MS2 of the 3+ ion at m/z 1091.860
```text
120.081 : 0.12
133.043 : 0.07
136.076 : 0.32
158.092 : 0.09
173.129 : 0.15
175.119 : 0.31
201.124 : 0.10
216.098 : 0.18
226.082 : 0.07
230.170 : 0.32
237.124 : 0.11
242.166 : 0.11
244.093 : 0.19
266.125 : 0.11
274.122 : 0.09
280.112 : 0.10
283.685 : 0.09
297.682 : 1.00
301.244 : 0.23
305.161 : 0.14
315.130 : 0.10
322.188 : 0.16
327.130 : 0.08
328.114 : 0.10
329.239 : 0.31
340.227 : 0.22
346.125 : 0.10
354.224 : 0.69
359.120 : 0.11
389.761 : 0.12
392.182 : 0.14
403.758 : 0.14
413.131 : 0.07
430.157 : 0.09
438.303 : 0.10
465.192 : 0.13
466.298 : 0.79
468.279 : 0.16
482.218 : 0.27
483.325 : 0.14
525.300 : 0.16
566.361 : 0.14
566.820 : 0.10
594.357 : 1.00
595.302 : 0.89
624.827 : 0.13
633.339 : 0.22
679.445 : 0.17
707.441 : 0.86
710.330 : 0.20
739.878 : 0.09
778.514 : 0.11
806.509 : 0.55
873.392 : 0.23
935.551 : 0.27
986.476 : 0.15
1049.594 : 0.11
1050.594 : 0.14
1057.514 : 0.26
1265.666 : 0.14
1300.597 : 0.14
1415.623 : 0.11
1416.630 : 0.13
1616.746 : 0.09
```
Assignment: [+229.1629]-VHQLVENTDETYSIDNEALYDIC[+57.0215]FR (firm)
Intensity explained: 92%; Protein's organism: Mus musculus; Peptide ends: one end was not made by the enzyme; Order not fixed by the main ion series: T8-D9, E10-I14, N16-E17
Identified fragments: 594.357 is b(3); 297.682 is b(3)(2+); 595.302 is y(4); 707.441 is b(4); 466.298 is b(2); 354.224 is b(4)(2+); 806.509 is b(5); 230.170 is intact tag; 136.076 is imm(Y); 175.119 is y(1); 329.239 is b(1); 482.218 is y(3); 935.551 is b(6); 1057.514 is y(8); 301.244 is a(1); 873.392 is y(6); 633.339 is b(9)(2+); 710.330 is y(5); 244.093 is EN internal; 216.098 is NT internal; 679.445 is a(4); 525.300 is b(7)(2+); 468.279 is b(6)(2+); 322.188 is y(2); 986.476 is y(7); 173.129 is SI-CO internal; 392.182 is LYD internal; 1265.666 is b(9); 305.161 is y(2)-NH3; 1300.597 is y(10); 1050.594 is b(7) iso1; 566.361 is a(3); 403.758 is b(5)(2+); 465.192 is y(3)-NH3; 1416.630 is y(11) iso1; 624.827 is b(9)-NH3(2+); 120.081 is imm(F); 266.125 is HQ internal; 359.120 is DNE internal; 1049.594 is b(7); 778.514 is a(5); 1415.623 is y(11); 328.114 is TDE-H2O internal; 346.125 is TDE internal; 438.303 is a(2); 201.124 is SI internal; 315.130 is NEA internal; 566.820 is b(8)-H2O(2+); 430.157 is DNEA internal; 274.122 is IC[+57.0215] internal; 158.092 is y(1)-NH3; 226.082 is EN-H2O internal; 133.043 is imm(C(cam))

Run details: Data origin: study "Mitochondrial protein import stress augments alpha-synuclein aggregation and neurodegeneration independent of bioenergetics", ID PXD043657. The sample under study is from Mus musculus. Experimental condition: material: spinal cord, Triton X-100 insoluble fraction; extract: 0.5% Triton X-100 insoluble fraction. Peptides were generated by digestion with trypsin. The instrument used was Orbitrap Fusion Lumos.